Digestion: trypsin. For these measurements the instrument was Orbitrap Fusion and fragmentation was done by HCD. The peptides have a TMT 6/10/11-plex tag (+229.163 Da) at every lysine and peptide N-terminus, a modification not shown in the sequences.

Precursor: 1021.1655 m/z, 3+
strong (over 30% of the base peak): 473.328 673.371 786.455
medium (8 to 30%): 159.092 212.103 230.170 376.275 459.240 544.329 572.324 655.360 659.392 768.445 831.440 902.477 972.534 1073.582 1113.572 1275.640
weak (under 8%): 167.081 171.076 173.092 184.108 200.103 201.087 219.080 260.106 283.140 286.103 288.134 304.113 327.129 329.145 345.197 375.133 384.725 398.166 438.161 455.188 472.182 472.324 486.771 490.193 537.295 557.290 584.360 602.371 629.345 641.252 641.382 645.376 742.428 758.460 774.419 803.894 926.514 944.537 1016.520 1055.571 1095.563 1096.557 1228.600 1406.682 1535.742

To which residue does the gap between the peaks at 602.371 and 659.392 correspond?
A gap of 57.021 fits glycine (G), residue mass 57.021.

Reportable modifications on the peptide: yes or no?
The answer is no.

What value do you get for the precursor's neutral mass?
Applying (m/z − 1.00728) × 3 yields 3060.475 Da.

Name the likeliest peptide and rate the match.
#1 DNLTLWTSDMQAEVDPNAGDGEPK - confident, 99%

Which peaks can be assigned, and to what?
imm W at 159.092, int AE-CO at 173.092, int PN-CO at 184.108, int QA at 200.103, int AE at 201.087, int PN at 212.103, tag ion at 230.170, int MQ at 260.106, int PNA at 283.140, int TSD-H2O at 286.103, int WT at 288.134, int TSD at 304.113, int DPN at 327.129, int QAE at 329.145, b1 at 345.197, int DMQ at 375.133, y1 at 376.275, int DPNA at 398.166, int PNAGD at 455.188, b2 at 459.240, y2 at 473.328, int WTSD at 490.193, a3 at 544.329, y9 2+ at 557.290, b3 at 572.324, y3-H2O at 584.360, y3 at 602.371, y4-H2O at 641.382, a4 at 645.376, b4-H2O at 655.360, y4 at 659.392, b4 at 673.371, a5 at 758.460, b5-H2O at 768.445, y5 at 774.419, b5 at 786.455, y6 at 831.440, y7 at 902.477, a6 at 944.537, b6 at 972.534, y8 at 1016.520, b7-H2O at 1055.571, b7 at 1073.582, y9-H2O at 1095.563, y9-H2O isotope at 1096.557, y9 at 1113.572, y10 at 1228.600, b9 at 1275.640, b10 at 1406.682

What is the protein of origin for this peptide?
Isoform B of 14-3-3 protein epsilon (14-3-3epsilon, P92177-2), residues 226 to 249.

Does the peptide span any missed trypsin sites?
Count: 0.

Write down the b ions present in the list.
b1, b2, b3, b4, b5, b6, b7, b9 and b10.